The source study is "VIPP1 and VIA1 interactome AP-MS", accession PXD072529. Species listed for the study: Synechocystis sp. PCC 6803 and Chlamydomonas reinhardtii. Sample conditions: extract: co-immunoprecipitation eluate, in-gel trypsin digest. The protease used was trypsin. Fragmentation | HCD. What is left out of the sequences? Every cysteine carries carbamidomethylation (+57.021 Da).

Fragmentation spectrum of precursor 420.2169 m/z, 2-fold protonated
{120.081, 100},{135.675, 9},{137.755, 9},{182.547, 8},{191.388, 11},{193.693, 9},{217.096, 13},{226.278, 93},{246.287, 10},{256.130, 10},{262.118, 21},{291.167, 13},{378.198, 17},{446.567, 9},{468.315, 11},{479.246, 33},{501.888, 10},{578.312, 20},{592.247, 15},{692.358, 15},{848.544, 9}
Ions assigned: 291.167 -> y3; 378.198 -> y4; 479.246 -> y5; 578.312 -> y6; 692.358 -> y7; 262.118 -> b2; 120.081 -> imm F
First choice: FNVTSSGK
Certainty: 99%
Mods: none; Monoisotopic mass: 838.4185 Da; Error: +0.9 ppm; Explained intensity: 49%; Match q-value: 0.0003; Stretches of unproven order: S6-K8